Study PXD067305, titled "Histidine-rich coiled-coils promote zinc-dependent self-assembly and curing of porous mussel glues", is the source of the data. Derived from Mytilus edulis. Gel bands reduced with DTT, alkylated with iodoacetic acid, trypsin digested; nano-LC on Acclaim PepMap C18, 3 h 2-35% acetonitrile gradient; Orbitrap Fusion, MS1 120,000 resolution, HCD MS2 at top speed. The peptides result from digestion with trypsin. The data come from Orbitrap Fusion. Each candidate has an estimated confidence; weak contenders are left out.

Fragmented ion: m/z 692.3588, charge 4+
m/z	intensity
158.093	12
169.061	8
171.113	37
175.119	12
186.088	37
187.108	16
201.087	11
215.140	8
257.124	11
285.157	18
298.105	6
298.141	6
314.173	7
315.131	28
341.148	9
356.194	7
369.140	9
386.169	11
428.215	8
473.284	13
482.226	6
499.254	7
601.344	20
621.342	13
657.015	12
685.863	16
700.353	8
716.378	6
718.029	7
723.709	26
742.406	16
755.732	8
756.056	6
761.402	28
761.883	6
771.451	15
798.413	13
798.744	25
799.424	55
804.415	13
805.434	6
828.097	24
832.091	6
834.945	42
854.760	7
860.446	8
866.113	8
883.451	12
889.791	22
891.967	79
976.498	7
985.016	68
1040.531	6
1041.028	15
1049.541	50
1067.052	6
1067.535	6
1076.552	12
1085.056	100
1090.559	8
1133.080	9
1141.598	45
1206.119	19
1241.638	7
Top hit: VANAELAEK[+58.0055]NANLERENAGLQNALR - 0.75
Neutral mass: 2765.406 Da
Peak assignments: 1085.056 -> y19^2+, 891.967 -> y16^2+, 985.016 -> y17^2+, 799.424 -> y14^2+, 1049.541 -> y18^2+, 1141.598 -> y20^2+, 834.945 -> y15^2+, 186.088 -> AN internal, 171.113 -> b2, 761.402 -> y20^3+, 315.131 -> NAE internal, 723.709 -> y19^3+, 828.097 -> y22^3+, 889.791 -> y24^3+, 601.344 -> y5, 1206.119 -> y21^2+, 285.157 -> b3, 742.406 -> y13^2+, 685.863 -> y12^2+, 1041.028 -> y18-NH3^2+, 771.451 -> y7, 621.342 -> y11^2+, 804.415 -> y21^3+, 473.284 -> y4, 175.119 -> y1, 883.451 -> y16-NH3^2+, 1076.552 -> y19-NH3^2+, 158.093 -> y1-NH3, 657.015 -> y17^3+, 386.169 -> ANAE internal, 201.087 -> AE internal, 257.124 -> ANA internal, 1133.080 -> y20-NH3^2+, 866.113 -> y23^3+, 428.215 -> NAEL internal, 1241.638 -> y22^2+, 356.194 -> b4, 314.173 -> AEL internal, 976.498 -> y17-NH3^2+, 1040.531 -> y18-H2O^2+